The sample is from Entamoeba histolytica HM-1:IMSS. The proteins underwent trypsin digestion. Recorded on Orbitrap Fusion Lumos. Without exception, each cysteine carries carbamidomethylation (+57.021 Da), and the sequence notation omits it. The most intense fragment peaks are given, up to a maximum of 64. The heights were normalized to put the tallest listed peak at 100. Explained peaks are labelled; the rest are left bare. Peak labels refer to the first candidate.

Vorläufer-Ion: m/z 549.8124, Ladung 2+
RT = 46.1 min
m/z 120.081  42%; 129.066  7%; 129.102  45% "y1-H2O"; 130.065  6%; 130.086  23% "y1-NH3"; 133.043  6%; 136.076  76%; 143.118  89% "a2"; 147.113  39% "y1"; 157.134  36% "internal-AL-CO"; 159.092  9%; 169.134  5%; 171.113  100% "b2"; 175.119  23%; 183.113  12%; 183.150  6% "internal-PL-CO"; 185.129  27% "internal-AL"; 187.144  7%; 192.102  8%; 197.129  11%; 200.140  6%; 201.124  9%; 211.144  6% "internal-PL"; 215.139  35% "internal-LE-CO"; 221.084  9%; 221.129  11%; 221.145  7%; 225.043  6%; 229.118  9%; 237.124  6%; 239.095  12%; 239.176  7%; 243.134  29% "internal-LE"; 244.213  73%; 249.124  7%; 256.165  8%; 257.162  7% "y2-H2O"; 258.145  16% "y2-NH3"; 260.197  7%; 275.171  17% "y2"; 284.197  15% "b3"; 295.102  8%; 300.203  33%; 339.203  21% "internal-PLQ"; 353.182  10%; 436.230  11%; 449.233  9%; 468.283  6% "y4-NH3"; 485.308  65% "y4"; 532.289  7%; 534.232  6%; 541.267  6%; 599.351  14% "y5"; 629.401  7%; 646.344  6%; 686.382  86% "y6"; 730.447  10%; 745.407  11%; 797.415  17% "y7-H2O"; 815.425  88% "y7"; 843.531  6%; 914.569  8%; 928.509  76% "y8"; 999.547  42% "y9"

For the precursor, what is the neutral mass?
In daltons, 1097.610, from (m/z − 1.00728) × 2.

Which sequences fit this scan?
VALESNPLQK
Estimated probability: 99%